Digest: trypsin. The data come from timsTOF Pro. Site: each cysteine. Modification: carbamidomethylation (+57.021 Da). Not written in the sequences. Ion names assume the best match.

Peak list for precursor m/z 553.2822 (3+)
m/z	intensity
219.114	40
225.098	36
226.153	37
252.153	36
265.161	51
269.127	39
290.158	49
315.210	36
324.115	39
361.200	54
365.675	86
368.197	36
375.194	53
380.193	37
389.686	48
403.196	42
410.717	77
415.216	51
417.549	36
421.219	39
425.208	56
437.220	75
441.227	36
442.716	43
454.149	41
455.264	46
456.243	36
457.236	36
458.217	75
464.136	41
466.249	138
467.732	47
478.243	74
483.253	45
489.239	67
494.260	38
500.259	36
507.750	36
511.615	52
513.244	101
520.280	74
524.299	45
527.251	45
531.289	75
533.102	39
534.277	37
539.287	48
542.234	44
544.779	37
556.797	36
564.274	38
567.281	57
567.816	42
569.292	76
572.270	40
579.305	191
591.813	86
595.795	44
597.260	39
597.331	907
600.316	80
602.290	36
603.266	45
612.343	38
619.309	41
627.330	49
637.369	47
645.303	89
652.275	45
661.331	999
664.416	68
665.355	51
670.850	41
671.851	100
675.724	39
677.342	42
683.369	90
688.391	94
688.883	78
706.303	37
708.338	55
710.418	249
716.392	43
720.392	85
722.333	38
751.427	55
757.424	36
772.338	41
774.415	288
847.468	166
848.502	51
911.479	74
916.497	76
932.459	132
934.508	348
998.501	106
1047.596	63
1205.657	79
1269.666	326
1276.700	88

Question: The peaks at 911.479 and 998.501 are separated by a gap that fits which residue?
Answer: The match is serine (S): gap 87.022, residue mass 87.032.

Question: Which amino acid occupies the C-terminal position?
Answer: R, that is, arginine.

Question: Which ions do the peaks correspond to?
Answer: 661.331 -> y5; 597.331 -> y5-CH4SO; 934.508 -> y8-CH4SO; 1269.666 -> y11; 774.415 -> y6; 710.418 -> y6-CH4SO; 998.501 -> y8; 688.391 -> y13-CH4SO 2+; 683.369 -> b8-CH4SO; 1276.700 -> y12-CH4SO; 720.392 -> y13 2+; 1205.657 -> y11-CH4SO; 911.479 -> y7; 1047.596 -> y9-CH4SO; 290.158 -> a3; 483.253 -> b6-CH4SO; 442.716 -> b9 2+; 670.850 -> y12 2+; 564.274 -> y4; 456.243 -> y7 2+

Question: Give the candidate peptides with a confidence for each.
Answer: AM(ox)VAASLSHLPLM(ox)ER (high)

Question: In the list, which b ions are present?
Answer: b9.

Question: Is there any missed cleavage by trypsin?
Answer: No, none.